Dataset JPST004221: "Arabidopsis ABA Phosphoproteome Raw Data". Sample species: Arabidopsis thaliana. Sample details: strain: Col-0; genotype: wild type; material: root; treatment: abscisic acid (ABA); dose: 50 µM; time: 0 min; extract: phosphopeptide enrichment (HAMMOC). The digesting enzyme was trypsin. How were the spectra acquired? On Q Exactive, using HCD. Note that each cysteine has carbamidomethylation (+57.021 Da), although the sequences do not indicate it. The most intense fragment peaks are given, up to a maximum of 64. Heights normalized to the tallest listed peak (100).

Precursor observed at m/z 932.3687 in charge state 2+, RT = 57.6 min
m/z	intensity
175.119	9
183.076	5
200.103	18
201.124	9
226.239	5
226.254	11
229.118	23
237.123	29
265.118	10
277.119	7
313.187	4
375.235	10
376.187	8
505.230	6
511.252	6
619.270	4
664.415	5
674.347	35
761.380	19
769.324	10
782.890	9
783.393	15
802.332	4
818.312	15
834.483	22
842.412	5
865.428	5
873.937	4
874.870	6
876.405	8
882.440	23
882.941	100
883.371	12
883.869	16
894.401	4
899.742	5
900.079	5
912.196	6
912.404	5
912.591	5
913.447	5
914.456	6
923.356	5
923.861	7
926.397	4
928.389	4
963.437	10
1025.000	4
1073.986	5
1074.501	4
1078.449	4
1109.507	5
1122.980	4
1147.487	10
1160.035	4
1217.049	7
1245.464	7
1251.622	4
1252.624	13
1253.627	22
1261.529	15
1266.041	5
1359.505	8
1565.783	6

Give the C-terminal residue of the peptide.
It is arginine (R).

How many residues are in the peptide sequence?
16 residues.

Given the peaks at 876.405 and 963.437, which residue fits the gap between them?
The residue mass of serine (S) is 87.032, which matches the gap of 87.032.

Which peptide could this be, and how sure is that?
VEFENS(ph)DSDSPSDSLR
P(correct): 99%

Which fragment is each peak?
[(175.119, "y1"), (375.235, "y3"), (674.347, "y6"), (761.380, "y7"), (876.405, "y8"), (963.437, "y9"), (1245.464, "y11"), (1359.505, "y12"), (818.312, "y14^2"), (229.118, "b2"), (376.187, "b3"), (505.230, "b4"), (619.270, "b5"), (1147.487, "y11-H3PO4"), (1261.529, "y12-H3PO4"), (769.324, "y14-H3PO4^2"), (201.124, "a2"), (883.371, "precursor-H3PO4^2"), (923.356, "precursor-H2O^2"), (923.861, "precursor-NH3^2"), (883.869, "precursor-H3PO4^2+i")]

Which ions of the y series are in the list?
y1, y3, y6, y7, y8, y9, y11, y12 and y14.

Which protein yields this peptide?
Probable sucrose-phosphate synthase 2 (SPS2, Q9FY54), residues 680 to 695 (not unique: other genes encoding it, 3).

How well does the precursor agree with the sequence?
Referenced to the computed m/z of 932.3677, the error is +1.1 ppm.